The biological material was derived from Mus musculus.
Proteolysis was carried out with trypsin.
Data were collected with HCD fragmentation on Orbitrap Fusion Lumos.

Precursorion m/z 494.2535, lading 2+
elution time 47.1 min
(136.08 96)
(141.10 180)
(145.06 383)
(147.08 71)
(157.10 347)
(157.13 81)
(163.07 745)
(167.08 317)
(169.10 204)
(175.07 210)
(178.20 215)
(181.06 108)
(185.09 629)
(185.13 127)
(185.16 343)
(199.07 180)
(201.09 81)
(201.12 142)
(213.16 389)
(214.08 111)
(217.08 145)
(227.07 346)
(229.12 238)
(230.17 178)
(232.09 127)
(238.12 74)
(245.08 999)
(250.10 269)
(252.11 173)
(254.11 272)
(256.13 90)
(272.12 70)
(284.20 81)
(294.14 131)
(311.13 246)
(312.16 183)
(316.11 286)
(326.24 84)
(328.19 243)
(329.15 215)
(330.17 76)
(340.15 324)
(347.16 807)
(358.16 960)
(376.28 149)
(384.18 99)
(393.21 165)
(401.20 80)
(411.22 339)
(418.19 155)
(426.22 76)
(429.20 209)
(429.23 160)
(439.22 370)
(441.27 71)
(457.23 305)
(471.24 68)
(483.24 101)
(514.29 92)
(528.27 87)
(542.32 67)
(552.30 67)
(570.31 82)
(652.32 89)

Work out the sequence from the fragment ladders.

Precursor m/z = 494.2535, charge = 2+, neutral mass = 986.492 Da.

Stepping through the y ions from the C-terminus, beginning from water plus a proton (19.018):
y2 163.07: +144.05 = a gap (could be G + S, in either order)
y3 250.10: +87.03 = S
y4 347.16: +97.06 = P
y5 418.19: +71.03 = A
MH+ exceeds the last y ion by 569.31, corresponding to a gap of unknown composition

b-ion ladder, read starting at the N-terminus, from a single proton (1.007):
b2 245.08: +244.07 = a gap (could be D + E, or M(+15.99) + P, in either order)
b3 358.16: +113.08 = L/I
b4 457.23: +99.07 = V
b5 570.31: +113.08 = L/I

What the steps support is <gap 244.07>LVLAPS<gap 144.05>; they leave the rest open. Read L as L or I.

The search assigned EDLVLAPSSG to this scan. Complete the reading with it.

- ED: calculated 244.070, observed 244.07
- SG: calculated 144.053, observed 144.05
Its calculated mass is 986.492 Da, and the precursor gives 986.492.

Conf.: confident, 99%
Marked peaks:
y2 163.07
y3 250.10
y4 347.16
y5 418.19
b2 245.08
b3 358.16
b4 457.23
b5 570.31
y2-18 145.06
y3-18 232.09
y4-18 329.15
b2-18 227.07
b3-18 340.15
b4-18 439.22
b5-18 552.30
a2 217.08
a3 330.17
a4 429.23
a5 542.32
internal AP-28 141.10
internal SS-28 147.08
internal PS-28 157.10
internal LA-28 157.13
internal PS-18 167.08
internal AP 169.10
internal SS 175.07
internal PS 185.09
internal LA 185.13
internal LV-28 185.16
internal DL-28 201.12
internal LV 213.16
internal DL 229.12
internal APS-18 238.12
internal PSS-18 254.11
internal APS 256.13
internal PSS 272.12
internal VLA 284.20
internal LVL 326.24
internal DLV 328.19
internal DLVL 441.27